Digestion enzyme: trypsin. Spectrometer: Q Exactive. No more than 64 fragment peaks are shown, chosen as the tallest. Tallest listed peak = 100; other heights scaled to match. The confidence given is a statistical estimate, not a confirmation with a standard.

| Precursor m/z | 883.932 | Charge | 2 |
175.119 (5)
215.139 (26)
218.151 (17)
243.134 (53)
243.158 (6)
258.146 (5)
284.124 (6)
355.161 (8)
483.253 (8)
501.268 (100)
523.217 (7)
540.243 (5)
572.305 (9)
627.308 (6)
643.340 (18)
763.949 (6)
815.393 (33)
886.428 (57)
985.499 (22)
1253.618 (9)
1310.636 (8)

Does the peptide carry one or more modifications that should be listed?
No, nothing to report.

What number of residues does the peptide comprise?
Residue count: 19.

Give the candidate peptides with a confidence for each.
#1 LEVDGPGNVAGDAAPGEAK: almost certain, 99%

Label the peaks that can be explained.
215.139 -> a2, 218.151 -> y2, 243.134 -> b2, 284.124 -> internal-PGE, 355.161 -> internal-DAAP, 483.253 -> y5-H2O, 501.268 -> y5, 572.305 -> y6, 627.308 -> y14²⁺, 643.340 -> y7, 815.393 -> y9, 886.428 -> y10, 985.499 -> y11, 1253.618 -> y14, 1310.636 -> y15

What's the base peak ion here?
Ion y5 is the peak at m/z 501.268: the last 5 residues (PGEAK), charge 1+.

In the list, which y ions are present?
y2, y5, y6, y7, y9, y10, y11, y14 and y15.